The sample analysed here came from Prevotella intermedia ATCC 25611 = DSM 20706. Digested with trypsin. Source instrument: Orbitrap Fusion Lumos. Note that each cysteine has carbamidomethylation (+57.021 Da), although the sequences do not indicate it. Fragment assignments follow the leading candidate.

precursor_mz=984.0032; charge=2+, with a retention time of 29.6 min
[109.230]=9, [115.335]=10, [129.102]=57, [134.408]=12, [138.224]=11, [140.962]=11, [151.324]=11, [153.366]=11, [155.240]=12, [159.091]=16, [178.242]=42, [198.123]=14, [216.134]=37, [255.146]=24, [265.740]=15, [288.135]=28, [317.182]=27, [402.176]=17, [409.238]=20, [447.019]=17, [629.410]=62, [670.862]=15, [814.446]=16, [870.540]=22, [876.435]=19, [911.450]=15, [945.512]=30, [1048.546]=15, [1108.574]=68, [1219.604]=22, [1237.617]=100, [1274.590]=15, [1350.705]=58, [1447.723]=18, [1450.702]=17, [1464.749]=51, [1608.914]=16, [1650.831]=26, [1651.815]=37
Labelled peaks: 629.410 is y5, 945.512 is y8, 1108.574 is y9, 1237.617 is y10, 1350.705 is y11, 1464.749 is y12, 1650.831 is y13, 876.435 is y14^2, 216.134 is b2, 317.182 is b3, 129.102 is y1-18, 814.446 is y7-17, 1219.604 is y10-18, 1447.723 is y12-17, 198.123 is b2-18, 288.135 is internal TW, 402.176 is internal TWN, 159.091 is imm W
Match: SKTWNLEYNSDNRLVK
Confidence: confident, 99%
Other possibilities: none
Modifications: none
Elemental formula: C86H135N25O28
Cleavages seen: 8 of 15
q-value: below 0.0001